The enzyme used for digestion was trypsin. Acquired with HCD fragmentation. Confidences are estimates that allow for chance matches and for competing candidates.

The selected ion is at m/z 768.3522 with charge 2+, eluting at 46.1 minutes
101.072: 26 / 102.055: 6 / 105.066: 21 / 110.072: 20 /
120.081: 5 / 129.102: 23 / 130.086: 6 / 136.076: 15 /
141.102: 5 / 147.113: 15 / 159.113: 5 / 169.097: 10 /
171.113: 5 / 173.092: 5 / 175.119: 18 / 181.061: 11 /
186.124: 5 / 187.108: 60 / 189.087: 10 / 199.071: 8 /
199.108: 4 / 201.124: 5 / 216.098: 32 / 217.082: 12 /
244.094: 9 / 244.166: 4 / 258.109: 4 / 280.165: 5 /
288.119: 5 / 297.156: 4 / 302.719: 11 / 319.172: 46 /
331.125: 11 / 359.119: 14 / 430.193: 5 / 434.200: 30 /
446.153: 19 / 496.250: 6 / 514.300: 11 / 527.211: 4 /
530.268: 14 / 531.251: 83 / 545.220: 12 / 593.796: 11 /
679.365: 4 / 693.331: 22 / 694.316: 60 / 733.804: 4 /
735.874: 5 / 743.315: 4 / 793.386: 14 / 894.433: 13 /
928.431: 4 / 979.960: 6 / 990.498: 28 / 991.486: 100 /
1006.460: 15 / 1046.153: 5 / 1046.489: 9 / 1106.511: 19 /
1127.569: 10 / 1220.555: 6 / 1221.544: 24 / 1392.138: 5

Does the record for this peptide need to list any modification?
Yes, the peptide is modified: deamidation on N11.

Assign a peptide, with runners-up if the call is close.
VSQDDPTVYPN(deam)GSR (firm)

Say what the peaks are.
101.072 imm Q | 136.076 imm Y | 159.113 a2 | 169.097 b2-18 | 171.113 int PT-28 | 175.119 y1 | 187.108 b2 | 199.108 int PT | 201.124 int TV | 216.098 int SQ | 244.094 int QD | 297.156 b3-18 | 319.172 y3 | 331.125 int SQD | 359.119 int QDD | 430.193 b4 | 434.200 y4 | 446.153 int SQDD | 496.250 y9^2 | 527.211 b5-18 | 531.251 y5 | 545.220 b5 | 694.316 y6 | 743.315 b7 | 793.386 y7 | 894.433 y8 | 991.486 y9 | 1106.511 y10 | 1221.544 y11